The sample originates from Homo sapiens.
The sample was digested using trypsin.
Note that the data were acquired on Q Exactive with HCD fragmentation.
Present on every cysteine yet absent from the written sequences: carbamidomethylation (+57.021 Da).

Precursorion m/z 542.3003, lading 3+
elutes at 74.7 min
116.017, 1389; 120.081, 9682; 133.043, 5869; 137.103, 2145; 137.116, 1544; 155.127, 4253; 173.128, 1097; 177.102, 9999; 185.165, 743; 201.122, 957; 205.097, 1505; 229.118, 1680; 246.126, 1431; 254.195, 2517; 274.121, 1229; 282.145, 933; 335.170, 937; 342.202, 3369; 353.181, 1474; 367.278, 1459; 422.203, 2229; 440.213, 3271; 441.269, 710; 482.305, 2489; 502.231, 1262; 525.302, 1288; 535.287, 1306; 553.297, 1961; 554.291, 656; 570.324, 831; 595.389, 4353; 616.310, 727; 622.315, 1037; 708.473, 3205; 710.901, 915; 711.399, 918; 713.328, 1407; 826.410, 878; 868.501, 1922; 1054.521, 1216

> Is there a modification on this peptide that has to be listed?
Affirmative: a heavy SILAC label on K15.

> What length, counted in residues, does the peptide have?
Residues: 15.

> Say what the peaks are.
155.127 (y1+), 254.195 (y2+), 367.278 (y3+), 482.305 (y4+), 595.389 (y5+), 708.473 (y6+), 868.501 (y7+), 710.901 (y13++), 205.097 (b2+), 137.116 (y1-H2O+), 177.102 (a2+), 173.128 (int. SL-CO), 201.122 (int. SL), 229.118 (int. LD), 246.126 (int. LC-CO), 274.121 (int. LC), 282.145 (int. PPS), 342.202 (int. LLD), 353.181 (int. PPSA), 440.213 (int. PPSAS), 441.269 (int. LDLV), 502.231 (int. CLLD), 553.297 (int. PPSASL), 120.081 (Imm-F), 133.043 (Imm-C(cam)), 711.399 (y13++ 13C)

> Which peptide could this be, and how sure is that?
GFPPSASLCLLDLVK[Label:13C(6)15N(2)]
Estimated probability: 0.99
Also possible: none close

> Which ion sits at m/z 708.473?
m/z 708.473 is due to y6+, that is, the last 6 residues (LLDLVK), charge 1+.